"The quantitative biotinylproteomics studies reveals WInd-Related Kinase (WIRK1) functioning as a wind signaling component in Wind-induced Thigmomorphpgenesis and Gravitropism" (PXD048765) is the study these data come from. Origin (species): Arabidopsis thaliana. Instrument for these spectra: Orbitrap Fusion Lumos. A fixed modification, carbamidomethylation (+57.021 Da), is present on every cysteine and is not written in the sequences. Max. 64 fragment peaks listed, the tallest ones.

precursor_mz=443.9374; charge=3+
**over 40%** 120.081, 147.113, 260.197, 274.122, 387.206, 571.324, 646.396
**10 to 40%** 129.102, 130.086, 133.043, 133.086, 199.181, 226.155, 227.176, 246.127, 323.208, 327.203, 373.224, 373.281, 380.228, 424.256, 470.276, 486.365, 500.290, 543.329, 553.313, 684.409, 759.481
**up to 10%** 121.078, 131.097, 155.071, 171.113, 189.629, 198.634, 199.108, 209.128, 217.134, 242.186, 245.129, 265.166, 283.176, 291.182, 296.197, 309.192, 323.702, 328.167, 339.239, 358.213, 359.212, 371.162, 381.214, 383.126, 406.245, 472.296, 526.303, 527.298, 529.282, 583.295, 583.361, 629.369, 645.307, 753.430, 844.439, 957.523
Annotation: y1 at 147.113; y2 at 260.197; y3 at 373.281; y4 at 486.365; y5 at 646.396; y5^2 at 323.702; y6 at 759.481; b2 at 226.155; b3 at 327.203; b4 at 424.256; b5 at 571.324; b6 at 684.409; b7 at 844.439; b8 at 957.523; y1-H2O at 129.102; y1-NH3 at 130.086; y2-H2O at 242.186; y5-NH3 at 629.369; b2-NH3 at 209.128; b3-H2O at 309.192; b4-H2O at 406.245; b5-H2O at 553.313; b9-NH3^2 at 527.298; a5 at 543.329; internal PT-CO at 171.113; internal PT at 199.108; internal LI-CO at 199.181; internal PF-CO at 217.134; internal LI at 227.176; internal PF at 245.129; internal LC-CO at 246.127; internal LC at 274.122; internal PFL at 358.213; internal LCL at 387.206; internal LCLI at 500.290; F immonium at 120.081; C(cam) immonium at 133.043
Peptide: KPTPFLCLILK 0.99
Calculated mass: 1328.7890 Da
Precursor error: +1.0 ppm
Share of listed intensity explained: 82%
Backbone bonds with an ion: 9 of 10
Protein match: Pre-mRNA-splicing factor 38 (PRP38, Q8LB54)
Location: 66-76
Taxon: Arabidopsis thaliana
Measured neutral mass: 1328.790 Da
Residues whose order the peaks leave open: K1-P2